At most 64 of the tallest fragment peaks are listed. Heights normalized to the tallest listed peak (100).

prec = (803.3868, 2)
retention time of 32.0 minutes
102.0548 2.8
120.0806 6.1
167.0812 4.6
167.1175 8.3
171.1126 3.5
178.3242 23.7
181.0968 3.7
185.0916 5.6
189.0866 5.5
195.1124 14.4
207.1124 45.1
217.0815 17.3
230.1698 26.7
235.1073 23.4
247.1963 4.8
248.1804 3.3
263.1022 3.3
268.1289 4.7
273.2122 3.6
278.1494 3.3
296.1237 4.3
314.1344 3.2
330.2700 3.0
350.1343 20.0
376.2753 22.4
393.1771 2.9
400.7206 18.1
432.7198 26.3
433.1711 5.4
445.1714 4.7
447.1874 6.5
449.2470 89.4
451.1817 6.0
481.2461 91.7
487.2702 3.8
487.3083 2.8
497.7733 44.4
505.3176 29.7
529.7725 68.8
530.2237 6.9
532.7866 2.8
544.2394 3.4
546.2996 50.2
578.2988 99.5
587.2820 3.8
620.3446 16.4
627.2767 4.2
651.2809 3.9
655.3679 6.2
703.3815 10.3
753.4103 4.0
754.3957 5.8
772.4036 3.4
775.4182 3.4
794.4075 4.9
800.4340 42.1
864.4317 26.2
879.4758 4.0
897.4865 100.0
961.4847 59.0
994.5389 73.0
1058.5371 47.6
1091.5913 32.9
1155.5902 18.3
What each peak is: 102.0548 -> E immonium; 120.0806 -> F immonium; 167.1175 -> int PP-CO; 189.0866 -> int DT-CO; 195.1124 -> int PP; 207.1124 -> a(2); 217.0815 -> int DT; 230.1698 -> intact tag; 235.1073 -> b(2); 263.1022 -> int FD; 296.1237 -> int DTP-H2O; 314.1344 -> int DTP; 350.1343 -> b(3); 376.2753 -> y(1); 433.1711 -> b(4)-H2O; 449.2470 -> y(6)-CH4SO^2; 451.1817 -> b(4); 481.2461 -> y(6)^2; 487.3083 -> y(2)-H2O; 497.7733 -> y(7)-CH4SO^2; 505.3176 -> y(2); 529.7725 -> y(7)^2; 530.2237 -> b(5)-H2O; 546.2996 -> y(8)-CH4SO^2; 578.2988 -> y(8)^2; 620.3446 -> y(3); 627.2767 -> b(6)-H2O; 651.2809 -> int PPPPM(ox)D; 703.3815 -> y(4)-CH4SO; 800.4340 -> y(5)-CH4SO; 864.4317 -> y(5); 897.4865 -> y(6)-CH4SO; 961.4847 -> y(6); 994.5389 -> y(7)-CH4SO; 1058.5371 -> y(7); 1091.5913 -> y(8)-CH4SO; 1155.5902 -> y(8)
Candidates, best first:
* SFDTPPPPM(ox)DEK(tmt) [98%]
Modifications: oxidation on M9 and a TMT 6/10/11-plex tag on K12
Calculated monoisotopic mass: 1604.7595 Da
Error: -0.3 ppm
Explained intensity: 87%
Backbone bonds with an ion: 9 of 11
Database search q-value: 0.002
Protein: Phosphoglycerate mutase 2 (Pgam2, O70250)
Position in protein: 118-129
Protein's organism: Mus musculus
Precursor neutral mass: 1604.759 Da
Residues the ladder does not order: S1-F2, P8-M9

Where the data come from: Sampled organism(s): Mus musculus. Sample details: strain: C57BL/6J; material: quadriceps muscle; extract: TiO2 phosphopeptide enrichment (acetyl-lysine flow-through); sex: female; mixed groups: young, aged, aged + Corylin, pooled reference. Proteolysis: trypsin. The instrument used was Orbitrap Fusion Lumos.